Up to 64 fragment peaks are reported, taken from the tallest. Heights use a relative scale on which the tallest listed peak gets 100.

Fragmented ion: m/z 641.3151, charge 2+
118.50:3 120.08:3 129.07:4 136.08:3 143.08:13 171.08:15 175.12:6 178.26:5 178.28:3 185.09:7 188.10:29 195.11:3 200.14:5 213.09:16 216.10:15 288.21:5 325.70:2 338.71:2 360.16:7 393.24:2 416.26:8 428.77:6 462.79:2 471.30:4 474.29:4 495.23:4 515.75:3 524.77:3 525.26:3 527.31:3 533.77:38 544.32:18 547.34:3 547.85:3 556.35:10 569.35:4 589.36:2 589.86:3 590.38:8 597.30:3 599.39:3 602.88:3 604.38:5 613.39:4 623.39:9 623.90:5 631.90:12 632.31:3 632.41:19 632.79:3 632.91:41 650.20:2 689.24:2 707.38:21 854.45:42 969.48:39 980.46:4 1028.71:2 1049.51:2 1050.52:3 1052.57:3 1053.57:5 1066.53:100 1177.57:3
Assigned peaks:
| m/z | ion |
|---|---|
| 120.08 | imm(F) |
| 136.08 | imm(Y) |
| 175.12 | y1 |
| 185.09 | internal PD-28 |
| 188.10 | a2 |
| 213.09 | internal PD |
| 216.10 | b2 |
| 288.21 | y2 |
| 360.16 | internal PDF |
| 416.26 | y3 |
| 524.77 | y8-18^2 |
| 525.26 | y8-17^2 |
| 533.77 | y8^2 |
| 544.32 | y4 |
| 632.31 | p-18^2 |
| 707.38 | y5 |
| 854.45 | y6 |
| 969.48 | y7 |
| 1049.51 | y8-17 |
| 1050.52 | y8-17 iso1 |
| 1066.53 | y8 |
Call: NTPDFYQQLR [99%]
PTMs: none
Chemical formula: C57H84N16O18
Intensity explained: 60%
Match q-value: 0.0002
Protein: cGMP-inhibited 3',5'-cyclic phosphodiesterase 3B (PDE3B, Q13370)
Position in protein: 560-569
Observed mass: 1280.616 Da

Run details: The specimen is from Homo sapiens. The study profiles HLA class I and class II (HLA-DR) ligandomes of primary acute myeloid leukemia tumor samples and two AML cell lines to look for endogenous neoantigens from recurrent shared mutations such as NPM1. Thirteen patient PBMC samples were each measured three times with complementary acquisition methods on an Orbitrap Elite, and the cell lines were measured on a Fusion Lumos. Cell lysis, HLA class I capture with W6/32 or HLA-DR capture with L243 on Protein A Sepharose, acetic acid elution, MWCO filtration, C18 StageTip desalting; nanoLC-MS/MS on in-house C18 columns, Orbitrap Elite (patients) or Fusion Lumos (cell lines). Sample details: clinical group: acute myeloid leukemia; extract: HLA-bound peptides (immunoprecipitation). These are peptides measured without any protease digest. Fragmentation: HCD.